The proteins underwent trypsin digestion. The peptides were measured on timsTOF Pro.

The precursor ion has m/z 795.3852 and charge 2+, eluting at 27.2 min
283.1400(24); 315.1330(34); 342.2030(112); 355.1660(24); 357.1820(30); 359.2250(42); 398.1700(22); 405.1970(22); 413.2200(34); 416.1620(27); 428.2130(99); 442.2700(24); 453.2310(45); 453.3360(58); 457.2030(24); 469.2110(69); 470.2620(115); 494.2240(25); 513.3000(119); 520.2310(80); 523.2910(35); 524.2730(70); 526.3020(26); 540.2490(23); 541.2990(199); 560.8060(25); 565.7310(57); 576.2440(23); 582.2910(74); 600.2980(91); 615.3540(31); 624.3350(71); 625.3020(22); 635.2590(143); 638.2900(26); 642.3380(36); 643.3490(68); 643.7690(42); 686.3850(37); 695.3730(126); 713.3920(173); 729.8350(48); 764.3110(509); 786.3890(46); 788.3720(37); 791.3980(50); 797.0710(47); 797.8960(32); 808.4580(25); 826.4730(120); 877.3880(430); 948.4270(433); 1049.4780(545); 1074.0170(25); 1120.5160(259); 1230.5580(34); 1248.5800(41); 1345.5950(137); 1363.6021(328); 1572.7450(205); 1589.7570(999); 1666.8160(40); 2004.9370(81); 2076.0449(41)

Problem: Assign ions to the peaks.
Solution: DQA internal (315.1330) | b3 (342.2030) | IDQA internal (428.2130) | a4 (442.2700) | b4-NH3 (453.2310) | b4 (470.2620) | y4 (520.2310) | b5-H2O (523.2910) | b5-NH3 (524.2730) | b5 (541.2990) | b6-H2O (624.3350) | y5 (635.2590) | b6 (642.3380) | b7-H2O (695.3730) | b7 (713.3920) | y13-H2O²⁺ (729.8350) | y6 (764.3110) | precursor-H2O²⁺ (786.3890) | b8-H2O (808.4580) | b8 (826.4730) | y7 (877.3880) | y8 (948.4270) | y9 (1049.4780) | y10 (1120.5160) | y11-H2O (1230.5580) | y11 (1248.5800) | y12-H2O (1345.5950) | y12 (1363.6021)

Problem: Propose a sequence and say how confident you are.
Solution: LIDQATAIEDDETR - 99%

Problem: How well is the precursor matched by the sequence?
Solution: m/z (calc) = 795.3863; error = -1.4 ppm.

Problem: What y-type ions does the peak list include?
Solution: y4, y5, y6, y7, y8, y9, y10, y11 and y12.

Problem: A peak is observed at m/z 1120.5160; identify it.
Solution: Peak m/z 1120.5160 -> y10: the last 10 residues (ATAIEDDETR), charge 1+.

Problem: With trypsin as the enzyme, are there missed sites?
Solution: There are none.